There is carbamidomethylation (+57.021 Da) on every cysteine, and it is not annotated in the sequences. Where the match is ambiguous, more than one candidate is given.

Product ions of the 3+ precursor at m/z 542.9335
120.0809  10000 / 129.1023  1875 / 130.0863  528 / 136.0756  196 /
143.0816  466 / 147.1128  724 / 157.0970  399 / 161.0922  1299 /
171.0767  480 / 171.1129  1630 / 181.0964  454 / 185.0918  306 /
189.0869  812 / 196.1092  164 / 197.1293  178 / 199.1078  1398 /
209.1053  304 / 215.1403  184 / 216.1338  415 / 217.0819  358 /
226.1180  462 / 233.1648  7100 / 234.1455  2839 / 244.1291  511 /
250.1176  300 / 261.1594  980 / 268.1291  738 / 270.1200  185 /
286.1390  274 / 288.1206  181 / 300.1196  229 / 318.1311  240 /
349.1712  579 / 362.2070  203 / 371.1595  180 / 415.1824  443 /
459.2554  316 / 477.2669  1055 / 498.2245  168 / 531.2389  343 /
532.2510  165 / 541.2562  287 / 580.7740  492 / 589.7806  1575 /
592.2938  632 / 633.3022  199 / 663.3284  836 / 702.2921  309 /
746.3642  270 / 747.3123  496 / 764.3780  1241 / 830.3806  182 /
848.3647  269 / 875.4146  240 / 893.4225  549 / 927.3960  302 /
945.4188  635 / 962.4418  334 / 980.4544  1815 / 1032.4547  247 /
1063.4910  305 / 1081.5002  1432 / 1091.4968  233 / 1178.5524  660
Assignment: FITSPTSETADKDSK [99%]
Calculated monoisotopic mass: 1625.7784 Da | Precursor mass error: +0.1 ppm | Explained intensity: 90% | Bonds covered: 13 of 14 | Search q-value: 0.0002 | From protein: DUF2259 domain-containing protein (TDE_1519, Q73MI9) | Protein positions: 71-85 | Organism: Treponema denticola | Neutral mass: 1625.779 Da
Ion assignments: 147.1128: y1; 234.1455: y2; 349.1712: y3; 477.2669: y4; 592.2938: y5; 663.3284: y6; 764.3780: y7; 893.4225: y8; 980.4544: y9; 1081.5002: y10; 541.2562: y10(2+); 1178.5524: y11; 589.7806: y11(2+); 633.3022: y12(2+); 261.1594: b2; 362.2070: b3; 129.1023: y1-H2O; 130.0863: y1-NH3; 216.1338: y2-H2O; 459.2554: y4-H2O; 746.3642: y7-H2O; 875.4146: y8-H2O; 962.4418: y9-H2O; 1063.4910: y10-H2O; 532.2510: y10-H2O(2+); 580.7740: y11-H2O(2+); 233.1648: a2; 157.0970: internal SP-CO; 161.0922: internal TS-CO; 171.0767: internal TS-H2O; 171.1129: internal PT-CO; 181.0964: internal PT-H2O; 185.0918: internal SP; 189.0869: internal TS; 197.1293: internal IT-H2O; 199.1078: internal PT; 215.1403: internal IT; 217.0819: internal SE; 244.1291: internal DK; 268.1291: internal TSP-H2O; 286.1390: internal TSP; 288.1206: internal TAD; 300.1196: internal TSE-H2O; 318.1311: internal TSE; 415.1824: internal PTSE; 120.0809: Imm-F

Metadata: The material is from Treponema denticola ATCC 35405. The sample: strain: ATCC 35405. Peptides were generated by digestion with trypsin. Mass spectrometer used: Q Exactive.